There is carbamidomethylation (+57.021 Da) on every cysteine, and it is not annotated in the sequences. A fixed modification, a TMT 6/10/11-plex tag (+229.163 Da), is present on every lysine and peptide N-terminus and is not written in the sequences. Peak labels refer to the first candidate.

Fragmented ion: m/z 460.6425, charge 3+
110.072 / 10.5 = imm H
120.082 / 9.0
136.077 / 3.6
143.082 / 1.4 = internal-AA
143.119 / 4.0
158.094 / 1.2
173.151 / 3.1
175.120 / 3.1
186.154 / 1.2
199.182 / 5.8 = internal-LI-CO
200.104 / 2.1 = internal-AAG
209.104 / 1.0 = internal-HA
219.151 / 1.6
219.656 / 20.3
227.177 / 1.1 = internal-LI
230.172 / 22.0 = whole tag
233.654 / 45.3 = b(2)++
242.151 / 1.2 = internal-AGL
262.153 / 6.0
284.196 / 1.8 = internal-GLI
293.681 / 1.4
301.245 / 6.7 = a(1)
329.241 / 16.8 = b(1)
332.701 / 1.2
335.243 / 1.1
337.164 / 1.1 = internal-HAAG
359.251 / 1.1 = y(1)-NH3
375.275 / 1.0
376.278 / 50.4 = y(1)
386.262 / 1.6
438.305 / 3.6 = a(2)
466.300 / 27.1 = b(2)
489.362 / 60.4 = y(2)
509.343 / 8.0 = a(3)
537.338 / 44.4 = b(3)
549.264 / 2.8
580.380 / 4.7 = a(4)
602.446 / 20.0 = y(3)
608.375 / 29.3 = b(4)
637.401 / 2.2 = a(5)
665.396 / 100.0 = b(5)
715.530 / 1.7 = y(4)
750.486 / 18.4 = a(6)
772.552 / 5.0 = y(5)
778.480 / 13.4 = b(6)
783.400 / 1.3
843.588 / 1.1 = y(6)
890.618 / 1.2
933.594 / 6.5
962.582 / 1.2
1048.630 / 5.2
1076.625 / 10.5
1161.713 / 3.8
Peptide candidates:
* VHAAGLIIK: almost certain, 99%
Calculated monoisotopic mass: 1378.9066 Da
Precursor mass error: -0.7 ppm
Share of listed intensity explained: 85%
Backbone bonds with an ion: 8 of 8
Protein: Carbamoyl phosphate synthase small chain (carA, Q0K8X8)
Species: Cupriavidus necator

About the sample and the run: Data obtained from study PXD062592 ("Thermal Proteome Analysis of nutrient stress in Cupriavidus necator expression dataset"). Sample species: Cupriavidus necator H16. Enzyme: trypsin. Mass spectrometer: Q Exactive. Note that fragments of known charge are reported as if singly charged.